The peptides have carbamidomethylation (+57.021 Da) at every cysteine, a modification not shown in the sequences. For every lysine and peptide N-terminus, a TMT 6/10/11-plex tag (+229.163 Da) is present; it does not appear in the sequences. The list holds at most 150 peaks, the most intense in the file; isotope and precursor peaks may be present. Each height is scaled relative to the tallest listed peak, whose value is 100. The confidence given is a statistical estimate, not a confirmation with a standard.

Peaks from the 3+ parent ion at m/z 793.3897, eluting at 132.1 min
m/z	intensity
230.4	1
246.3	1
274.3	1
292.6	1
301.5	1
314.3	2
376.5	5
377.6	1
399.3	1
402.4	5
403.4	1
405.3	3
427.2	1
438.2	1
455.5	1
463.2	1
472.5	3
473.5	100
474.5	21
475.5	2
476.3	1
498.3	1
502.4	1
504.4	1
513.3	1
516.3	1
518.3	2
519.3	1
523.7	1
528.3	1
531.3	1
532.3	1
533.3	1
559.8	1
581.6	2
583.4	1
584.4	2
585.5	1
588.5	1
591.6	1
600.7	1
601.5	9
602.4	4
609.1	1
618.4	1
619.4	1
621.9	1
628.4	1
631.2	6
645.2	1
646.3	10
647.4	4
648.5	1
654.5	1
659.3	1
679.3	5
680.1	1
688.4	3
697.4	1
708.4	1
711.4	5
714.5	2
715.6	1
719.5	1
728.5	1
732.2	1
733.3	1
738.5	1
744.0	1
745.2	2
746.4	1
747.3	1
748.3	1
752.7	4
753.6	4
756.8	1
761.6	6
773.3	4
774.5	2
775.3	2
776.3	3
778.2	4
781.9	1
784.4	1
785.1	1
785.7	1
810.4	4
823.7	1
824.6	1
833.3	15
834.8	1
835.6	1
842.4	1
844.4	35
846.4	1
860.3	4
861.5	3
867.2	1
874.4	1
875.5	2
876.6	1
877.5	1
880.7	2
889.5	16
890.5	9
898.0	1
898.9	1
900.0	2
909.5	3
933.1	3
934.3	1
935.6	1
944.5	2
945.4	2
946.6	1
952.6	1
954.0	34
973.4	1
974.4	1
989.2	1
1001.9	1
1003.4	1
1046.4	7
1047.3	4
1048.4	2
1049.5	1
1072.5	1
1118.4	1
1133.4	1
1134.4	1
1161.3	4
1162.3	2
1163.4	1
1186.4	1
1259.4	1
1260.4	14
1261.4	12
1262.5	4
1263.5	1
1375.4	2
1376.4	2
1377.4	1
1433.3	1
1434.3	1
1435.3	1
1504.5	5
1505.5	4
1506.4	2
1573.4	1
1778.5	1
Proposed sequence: GWN[Deamidated]GQCLDVDECLQPK
Estimated confidence: 95%
Alternative assignments: GWNGQ[Deamidated]CLDVDECLQPK (confidence 5%)
The site of the modification is ambiguous.
Modifications: deamidation on N3 | Chemical formula: C96[13C]8H162N24[15N]2O33S2 | Calculated mass: 2377.1448 Da | Precursor error: +1.0 ppm | Intensity explained: 46% | Precursor neutral mass: 2377.147 Da
Fragment assignments (top candidate):
376.5 → y1
377.6 → y1 M+1
473.5 → y2
474.5 → y2 M+1
584.4 → y3-NH3
585.5 → y3-NH3 M+1
601.5 → y3
602.4 → y3 M+1
679.3 → b10-H2O²⁺
688.4 → b10²⁺
714.5 → y4
715.6 → y4 M+1
752.7 → b11²⁺
773.3 → b5
833.3 → b12²⁺
889.5 → b13²⁺
1260.4 → b9
1261.4 → b9 M+1
1504.5 → b11
1505.5 → b11 M+1

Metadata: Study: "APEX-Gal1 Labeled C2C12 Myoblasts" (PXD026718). Organism of origin: Mus musculus. The study looks for cell-surface interaction partners of the glycan binding protein galectin-1 in mouse myoblasts, since these interactions influence myogenic differentiation. A proximity labeling (APEX) galectin-1 construct biotinylated nearby proteins, which were enriched on streptavidin and quantified by TMT-multiplexed LC-MS/MS. Proteins were subjected to digestion with trypsin. Tandem mass spectra were obtained on Orbitrap Fusion by means of CID fragmentation. The fragment scans are low resolution (about ±0.5 m/z).